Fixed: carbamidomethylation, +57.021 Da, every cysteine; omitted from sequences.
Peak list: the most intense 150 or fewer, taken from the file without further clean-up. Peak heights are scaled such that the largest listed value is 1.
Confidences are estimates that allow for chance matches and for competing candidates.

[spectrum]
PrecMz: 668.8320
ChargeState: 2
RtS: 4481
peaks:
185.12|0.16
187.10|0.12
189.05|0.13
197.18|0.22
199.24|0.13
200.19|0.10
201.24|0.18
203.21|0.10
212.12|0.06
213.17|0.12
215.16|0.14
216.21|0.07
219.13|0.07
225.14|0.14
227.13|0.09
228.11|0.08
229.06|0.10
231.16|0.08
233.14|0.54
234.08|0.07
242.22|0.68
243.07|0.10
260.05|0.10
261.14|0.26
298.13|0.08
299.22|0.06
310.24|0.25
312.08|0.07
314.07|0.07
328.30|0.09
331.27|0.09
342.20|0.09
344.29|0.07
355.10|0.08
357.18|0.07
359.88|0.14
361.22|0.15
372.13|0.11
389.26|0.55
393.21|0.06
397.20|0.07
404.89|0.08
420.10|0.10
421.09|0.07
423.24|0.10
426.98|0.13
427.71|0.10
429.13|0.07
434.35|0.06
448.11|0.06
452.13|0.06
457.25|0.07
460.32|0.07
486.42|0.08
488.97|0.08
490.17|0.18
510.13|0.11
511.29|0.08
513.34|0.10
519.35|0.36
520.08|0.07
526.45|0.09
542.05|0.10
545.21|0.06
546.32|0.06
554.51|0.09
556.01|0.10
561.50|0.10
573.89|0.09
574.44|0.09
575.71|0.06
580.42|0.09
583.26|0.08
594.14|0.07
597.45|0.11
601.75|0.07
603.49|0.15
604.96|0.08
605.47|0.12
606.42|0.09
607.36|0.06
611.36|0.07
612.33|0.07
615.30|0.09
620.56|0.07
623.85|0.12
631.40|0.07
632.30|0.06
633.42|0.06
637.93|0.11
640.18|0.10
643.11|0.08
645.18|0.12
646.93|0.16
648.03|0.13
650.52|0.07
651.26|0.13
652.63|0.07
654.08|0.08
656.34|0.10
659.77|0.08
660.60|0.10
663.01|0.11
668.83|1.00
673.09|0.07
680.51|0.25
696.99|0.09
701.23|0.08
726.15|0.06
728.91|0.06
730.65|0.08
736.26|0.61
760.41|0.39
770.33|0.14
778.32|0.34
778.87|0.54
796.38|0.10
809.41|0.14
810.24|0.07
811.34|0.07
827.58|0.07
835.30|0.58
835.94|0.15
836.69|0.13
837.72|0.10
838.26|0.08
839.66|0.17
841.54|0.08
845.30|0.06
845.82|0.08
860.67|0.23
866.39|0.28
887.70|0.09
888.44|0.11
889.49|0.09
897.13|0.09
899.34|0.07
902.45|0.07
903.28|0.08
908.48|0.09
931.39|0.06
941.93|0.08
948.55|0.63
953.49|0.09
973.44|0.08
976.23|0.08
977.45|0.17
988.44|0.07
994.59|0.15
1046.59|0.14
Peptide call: IQFLVMDEADR, probability 0.99
Elemental formula: C58H93N15O19S; Intensity explained: 18%; Bonds covered: 5 of 10; Protein: Probable ATP-dependent RNA helicase DDX49 (Ddx49, Q4FZF3); Residues: 146-156; Species: Mus musculus; Residues the ladder does not order: I1-Q2, M6-D7, E8-R11
Interpreted peaks: 225.14 = b2-NH3, 242.22 = b2, 361.22 = y3 or a3, 372.13 = b3-NH3, 389.26 = b3, 490.17 = y4, 736.26 = y6, 835.30 = y7, 948.55 = y8

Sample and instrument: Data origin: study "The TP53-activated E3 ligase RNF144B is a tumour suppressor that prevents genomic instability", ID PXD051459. The specimen is from Mus musculus. Conditions of this sample: material: oncogene-expressing (E1A, HRas G12V) mouse embryonic fibroblasts; genotype: control shRNA (Renilla); medium: DMEM with 10% FBS. Digestion enzyme: trypsin. Instrument: Orbitrap Eclipse, HCD. MS2 resolution: low (0.5 m/z tolerance).